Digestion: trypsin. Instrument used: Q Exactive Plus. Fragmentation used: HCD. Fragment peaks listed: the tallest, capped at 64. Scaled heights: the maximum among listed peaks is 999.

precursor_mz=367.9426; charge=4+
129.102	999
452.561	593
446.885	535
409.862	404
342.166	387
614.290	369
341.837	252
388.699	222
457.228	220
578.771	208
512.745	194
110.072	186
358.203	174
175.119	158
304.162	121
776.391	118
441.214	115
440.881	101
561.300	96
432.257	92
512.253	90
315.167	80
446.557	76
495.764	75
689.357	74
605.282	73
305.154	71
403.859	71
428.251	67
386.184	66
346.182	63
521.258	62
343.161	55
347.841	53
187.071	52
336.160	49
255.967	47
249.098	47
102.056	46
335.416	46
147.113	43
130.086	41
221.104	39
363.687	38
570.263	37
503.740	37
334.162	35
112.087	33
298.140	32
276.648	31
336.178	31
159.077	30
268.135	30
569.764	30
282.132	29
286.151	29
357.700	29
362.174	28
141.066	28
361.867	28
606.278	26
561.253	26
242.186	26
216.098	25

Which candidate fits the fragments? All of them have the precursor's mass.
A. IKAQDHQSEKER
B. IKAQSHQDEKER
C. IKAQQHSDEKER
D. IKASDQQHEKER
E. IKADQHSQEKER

E.

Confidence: high, 99%
Ions assigned: [(102.056, "Imm-E"), (110.072, "Imm-H"), (112.087, "Imm-R-NH3"), (159.077, "AD-CO internal"), (175.119, "y1"), (187.071, "AD internal"), (216.098, "SQ internal"), (242.186, "b2"), (286.151, "y2-H2O"), (304.162, "y2"), (305.154, "y7+++"), (315.167, "KAD internal"), (336.178, "y5-H2O++"), (347.841, "y8+++"), (363.687, "precursor-NH3++++"), (386.184, "y9+++"), (388.699, "y6++"), (409.862, "y10+++"), (428.251, "b4"), (432.257, "y3"), (452.561, "y11+++"), (457.228, "y7++"), (512.253, "y8-H2O++"), (512.745, "y8-NH3++"), (521.258, "y8++"), (561.300, "y4"), (569.764, "y9-H2O++"), (570.263, "y9-NH3++"), (578.771, "y9++"), (605.282, "y10-H2O++"), (614.290, "y10++"), (689.357, "y5"), (776.391, "y6")]